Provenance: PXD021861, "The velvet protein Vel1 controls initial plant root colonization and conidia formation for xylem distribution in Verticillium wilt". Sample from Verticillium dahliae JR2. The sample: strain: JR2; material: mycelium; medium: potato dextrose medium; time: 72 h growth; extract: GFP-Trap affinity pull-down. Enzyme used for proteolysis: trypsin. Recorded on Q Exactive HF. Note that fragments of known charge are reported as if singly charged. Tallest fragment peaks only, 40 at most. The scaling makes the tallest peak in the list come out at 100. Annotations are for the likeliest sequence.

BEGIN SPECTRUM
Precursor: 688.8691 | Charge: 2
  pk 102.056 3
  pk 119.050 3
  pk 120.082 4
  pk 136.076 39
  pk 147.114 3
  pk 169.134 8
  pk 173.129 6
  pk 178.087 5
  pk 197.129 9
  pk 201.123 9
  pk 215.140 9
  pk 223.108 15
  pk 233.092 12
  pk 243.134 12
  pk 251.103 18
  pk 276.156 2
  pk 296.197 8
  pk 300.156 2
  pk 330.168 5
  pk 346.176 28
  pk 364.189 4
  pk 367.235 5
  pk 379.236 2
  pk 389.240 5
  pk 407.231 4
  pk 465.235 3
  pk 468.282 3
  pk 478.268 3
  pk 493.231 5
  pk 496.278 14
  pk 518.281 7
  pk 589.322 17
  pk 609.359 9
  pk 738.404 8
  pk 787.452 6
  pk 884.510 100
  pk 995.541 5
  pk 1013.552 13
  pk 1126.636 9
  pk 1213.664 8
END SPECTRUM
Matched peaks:
147.114 → y1
276.156 → y2
389.240 → y3
518.281 → y4
589.322 → y5
787.452 → y7
884.510 → y8
1013.552 → y9
1126.636 → y10
1213.664 → y11
251.103 → b2
364.189 → b3
493.231 → b4
995.541 → y9-H2O
233.092 → b2-H2O
346.176 → b3-H2O
223.108 → a2
465.235 → a4
169.134 → int PV-CO
173.129 → int SL-CO
197.129 → int PV
201.123 → int SL
215.140 → int LE-CO
243.134 → int LE
296.197 → int PVV
300.156 → int VAE
330.168 → int SLE
367.235 → int PVVA
496.278 → int PVVAE
609.359 → int PVVAEL
102.056 → imm(E)
136.076 → imm(Y)
Peptide call: YSLEPVVAELEK (99%)
PTMs: none; Neutral mass: 1375.724 Da; Order not shown by the fragments: none